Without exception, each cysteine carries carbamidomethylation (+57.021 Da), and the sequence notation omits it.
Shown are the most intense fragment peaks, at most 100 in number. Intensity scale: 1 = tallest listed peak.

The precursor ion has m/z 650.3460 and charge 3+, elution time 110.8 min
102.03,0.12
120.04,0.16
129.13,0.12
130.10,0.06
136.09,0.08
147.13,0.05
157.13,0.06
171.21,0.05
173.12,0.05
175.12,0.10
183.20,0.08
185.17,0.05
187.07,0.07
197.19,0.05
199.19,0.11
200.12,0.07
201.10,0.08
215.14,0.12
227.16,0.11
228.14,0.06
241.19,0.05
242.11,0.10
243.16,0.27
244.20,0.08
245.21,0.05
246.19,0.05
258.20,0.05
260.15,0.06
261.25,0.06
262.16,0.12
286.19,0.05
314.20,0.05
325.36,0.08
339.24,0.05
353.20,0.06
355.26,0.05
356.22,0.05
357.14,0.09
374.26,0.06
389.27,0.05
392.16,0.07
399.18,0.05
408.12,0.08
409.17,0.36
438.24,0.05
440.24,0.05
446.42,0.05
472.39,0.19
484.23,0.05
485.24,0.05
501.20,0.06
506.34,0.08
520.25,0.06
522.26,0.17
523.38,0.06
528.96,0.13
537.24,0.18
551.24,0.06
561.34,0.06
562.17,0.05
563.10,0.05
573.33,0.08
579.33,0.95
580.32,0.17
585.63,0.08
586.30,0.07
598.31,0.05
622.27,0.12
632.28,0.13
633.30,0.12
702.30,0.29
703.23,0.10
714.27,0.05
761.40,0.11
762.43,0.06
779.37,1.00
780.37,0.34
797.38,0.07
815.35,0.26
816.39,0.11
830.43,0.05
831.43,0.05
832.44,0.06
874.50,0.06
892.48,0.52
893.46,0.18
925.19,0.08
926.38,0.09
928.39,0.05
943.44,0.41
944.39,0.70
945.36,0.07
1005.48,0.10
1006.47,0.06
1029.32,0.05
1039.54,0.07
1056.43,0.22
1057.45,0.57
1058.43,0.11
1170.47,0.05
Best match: KDLSEELQ[Deamidated]ILEAGLFSR 0.85; alternatively KDLSEELQILEAGLFSR as its M+1 isotope 0.05
Either deamidation, or the instrument picked a heavier isotope.
PTMs: deamidation on Q8
Molecular formula: C86H141N21O30
Mass error: +0.4 ppm
Matched intensity: 59%
Bonds covered: 12 of 16
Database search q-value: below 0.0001
Stretches of unproven order: K1-L3, S4-E5, E11-A12
Marked peaks under the best match: 779.37 -> y7; 579.33 -> y5; 944.39 -> b8; 1057.45 -> b9; 892.48 -> y8; 409.17 -> y3; 780.37 -> y7 13C; 702.30 -> b6; 815.35 -> b7; 893.46 -> y8 13C; 522.26 -> y4; 580.32 -> y5 13C; 120.04 -> imm F; 632.28 -> y6-H2O; 262.16 -> y2; 816.39 -> b7 13C; 1058.43 -> b9 13C; 227.16 -> b2-NH3; 761.40 -> y7-H2O; 175.12 -> y1; 1005.48 -> y9; 703.23 -> b6 13C; 926.38 -> b8-H2O; 357.14 -> b3; 585.63 -> b10²⁺; 573.33 -> b5; 392.16 -> y3-NH3; 1039.54 -> b9-H2O; 945.36 -> b8 13C; 1006.47 -> y9 13C; 523.38 -> y4 13C; 762.43 -> y7-H2O 13C; 561.34 -> y5-H2O; 339.24 -> b3-H2O

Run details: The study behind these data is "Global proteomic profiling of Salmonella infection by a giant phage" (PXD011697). The sample was sourced from Salmonella phage SPN3US. The sample: material: cells; medium: M9CA medium with glucose. The peptides come from proteins digested with trypsin. Acquired on Orbitrap Fusion Lumos. The fragment scans are low resolution (about ±0.5 m/z).